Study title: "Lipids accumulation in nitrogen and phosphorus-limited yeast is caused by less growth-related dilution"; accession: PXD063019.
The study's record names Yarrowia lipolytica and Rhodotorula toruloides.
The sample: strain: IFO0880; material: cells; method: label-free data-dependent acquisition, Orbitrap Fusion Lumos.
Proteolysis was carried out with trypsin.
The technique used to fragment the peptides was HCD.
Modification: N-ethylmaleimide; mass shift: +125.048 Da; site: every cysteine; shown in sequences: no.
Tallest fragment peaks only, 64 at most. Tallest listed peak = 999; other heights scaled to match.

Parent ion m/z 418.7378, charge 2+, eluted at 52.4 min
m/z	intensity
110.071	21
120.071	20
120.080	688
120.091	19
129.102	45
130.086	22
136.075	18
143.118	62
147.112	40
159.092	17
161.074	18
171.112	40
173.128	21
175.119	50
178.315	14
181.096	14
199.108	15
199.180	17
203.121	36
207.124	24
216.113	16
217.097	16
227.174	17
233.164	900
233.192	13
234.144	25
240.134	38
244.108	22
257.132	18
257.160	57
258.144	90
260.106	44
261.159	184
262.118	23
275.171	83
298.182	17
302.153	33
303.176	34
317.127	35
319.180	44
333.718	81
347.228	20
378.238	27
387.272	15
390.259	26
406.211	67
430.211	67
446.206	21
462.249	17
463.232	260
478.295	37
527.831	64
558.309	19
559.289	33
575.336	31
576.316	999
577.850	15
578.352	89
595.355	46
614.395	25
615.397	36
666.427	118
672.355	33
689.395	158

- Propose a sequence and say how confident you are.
  1. FILGMQK (prob. 99%)

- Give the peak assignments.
  147.112  y1
275.171  y2
406.211  y3
463.232  y4
576.316  y5
689.395  y6
261.159  b2
129.102  y1-H2O
130.086  y1-NH3
257.160  y2-H2O
258.144  y2-NH3
446.206  y4-NH3
559.289  y5-NH3
672.355  b6-H2O
233.164  a2
143.118  internal LG-CO
171.112  internal LG
199.180  internal IL-CO
227.174  internal IL
260.106  internal MQ
302.153  internal LGM
317.127  internal GMQ
430.211  internal LGMQ
120.080  Imm-F